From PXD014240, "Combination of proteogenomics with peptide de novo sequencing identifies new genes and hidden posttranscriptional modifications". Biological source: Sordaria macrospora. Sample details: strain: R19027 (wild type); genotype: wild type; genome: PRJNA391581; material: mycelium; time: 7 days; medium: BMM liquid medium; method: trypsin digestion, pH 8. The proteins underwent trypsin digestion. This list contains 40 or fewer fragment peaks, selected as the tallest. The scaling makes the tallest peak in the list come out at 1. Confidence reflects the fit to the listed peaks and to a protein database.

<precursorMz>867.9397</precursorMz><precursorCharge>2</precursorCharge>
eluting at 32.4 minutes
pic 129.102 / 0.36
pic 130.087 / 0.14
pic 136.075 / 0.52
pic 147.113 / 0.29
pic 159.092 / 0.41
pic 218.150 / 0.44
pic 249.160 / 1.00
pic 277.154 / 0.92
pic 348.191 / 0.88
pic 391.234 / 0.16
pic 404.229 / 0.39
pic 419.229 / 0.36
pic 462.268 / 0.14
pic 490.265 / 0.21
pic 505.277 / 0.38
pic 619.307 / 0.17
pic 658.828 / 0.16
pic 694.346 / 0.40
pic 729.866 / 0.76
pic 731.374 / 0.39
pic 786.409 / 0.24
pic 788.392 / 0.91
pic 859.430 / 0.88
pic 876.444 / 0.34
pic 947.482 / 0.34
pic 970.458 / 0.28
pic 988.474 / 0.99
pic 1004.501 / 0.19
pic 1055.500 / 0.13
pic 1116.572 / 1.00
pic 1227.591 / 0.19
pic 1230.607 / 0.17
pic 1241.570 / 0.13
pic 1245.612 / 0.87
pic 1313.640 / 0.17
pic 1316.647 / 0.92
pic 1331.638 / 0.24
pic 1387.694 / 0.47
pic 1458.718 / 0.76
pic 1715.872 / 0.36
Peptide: YLAAAEKEAGPETWAK (99%)
Chemical formula: C79H119N19O25
Precursor mass error: +1.4 ppm
Share of listed intensity explained: 96%
Backbone bonds with an ion: 14 of 15
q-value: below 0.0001
Protein: Amidohydrolase-related domain-containing protein (SMACR_03114, A0A8S9A0P8)
Location: 124-139
Protein's organism: Sordaria macrospora
Ions assigned:
m/z 1116.572: y10
m/z 249.160: a2
m/z 988.474: y9
m/z 1316.647: y12
m/z 277.154: b2
m/z 788.392: y7
m/z 859.430: y8
m/z 348.191: b3
m/z 1245.612: y11
m/z 1458.718: y14
m/z 729.866: y14(2+)
m/z 136.075: immonium Y
m/z 1387.694: y13
m/z 218.150: y2
m/z 159.092: immonium W
m/z 694.346: y13(2+)
m/z 731.374: y6
m/z 404.229: y3
m/z 505.277: y4
m/z 419.229: b4
m/z 129.102: y1-H2O
m/z 876.444: b8
m/z 947.482: b9
m/z 147.113: y1
m/z 970.458: y9-H2O
m/z 786.409: y15(2+)
m/z 1331.638: b13
m/z 490.265: b5
m/z 1227.591: y11-H2O
m/z 1004.501: b10
m/z 619.307: b6
m/z 1230.607: b12
m/z 1313.640: b13-H2O
m/z 391.234: a4
m/z 658.828: y12(2+)
m/z 130.087: y1-NH3
m/z 462.268: a5